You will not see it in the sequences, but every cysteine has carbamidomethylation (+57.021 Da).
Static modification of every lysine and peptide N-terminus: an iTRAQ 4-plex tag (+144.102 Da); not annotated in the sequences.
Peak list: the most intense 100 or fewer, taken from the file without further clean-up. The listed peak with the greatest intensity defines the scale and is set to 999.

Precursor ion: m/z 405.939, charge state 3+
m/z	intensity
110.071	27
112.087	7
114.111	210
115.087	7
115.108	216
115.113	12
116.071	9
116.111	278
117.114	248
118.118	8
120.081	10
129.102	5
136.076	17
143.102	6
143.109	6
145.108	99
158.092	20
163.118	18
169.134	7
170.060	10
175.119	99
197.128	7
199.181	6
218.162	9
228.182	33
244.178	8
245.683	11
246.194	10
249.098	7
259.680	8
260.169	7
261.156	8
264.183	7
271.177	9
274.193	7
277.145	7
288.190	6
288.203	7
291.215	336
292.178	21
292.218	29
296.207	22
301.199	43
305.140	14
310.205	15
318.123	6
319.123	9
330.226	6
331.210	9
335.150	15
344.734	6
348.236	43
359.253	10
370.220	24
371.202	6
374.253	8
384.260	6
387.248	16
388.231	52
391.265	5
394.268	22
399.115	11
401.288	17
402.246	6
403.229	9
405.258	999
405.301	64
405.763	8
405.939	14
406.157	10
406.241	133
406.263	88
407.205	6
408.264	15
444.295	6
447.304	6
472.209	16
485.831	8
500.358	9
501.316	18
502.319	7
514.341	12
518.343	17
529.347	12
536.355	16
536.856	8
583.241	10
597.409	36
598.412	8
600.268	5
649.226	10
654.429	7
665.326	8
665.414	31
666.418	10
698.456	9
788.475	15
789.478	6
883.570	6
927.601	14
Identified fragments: 112.09 -> imm R-NH3; 114.11 -> reporter; 115.11 -> reporter; 115.11 -> reporter; 116.11 -> reporter; 117.11 -> reporter; 118.12 -> reporter 13C; 145.11 -> cleaved tag; 158.09 -> y1-NH3; 175.12 -> y1; 218.16 -> a1; 259.68 -> b2²⁺; 271.18 -> y2-NH3; 288.20 -> y2; 301.20 -> b3-H2O²⁺; 310.21 -> b3²⁺; 384.26 -> y3-NH3; 401.29 -> y3; 405.94 -> prec³⁺; 408.26 -> b5²⁺; 485.83 -> y7²⁺; 500.36 -> y4; 597.41 -> y5; 598.41 -> y5 13C; 698.46 -> y6
What it could be:
1. TKTPVLIR | 99%
Molecular formula: C50[13C]6H102N14[15N]2O13
Calculated monoisotopic mass: 1214.7954 Da
Matched intensity: 36%
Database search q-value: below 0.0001
Source protein: Isoleucine--tRNA ligase, mitochondrial (Iars2, Q8BIJ6)
Residues whose order the peaks leave open: none

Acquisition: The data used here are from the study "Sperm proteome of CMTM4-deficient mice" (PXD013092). The sample was prepared from Mus musculus. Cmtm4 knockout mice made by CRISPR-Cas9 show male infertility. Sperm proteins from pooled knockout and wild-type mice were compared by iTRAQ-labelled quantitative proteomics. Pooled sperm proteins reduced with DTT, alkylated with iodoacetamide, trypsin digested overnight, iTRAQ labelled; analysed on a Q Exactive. Sample details: material: sperm; itraq mix: Cmtm4 knockout and wild type. Proteins were proteolysed with trypsin. Instrument used: Q Exactive.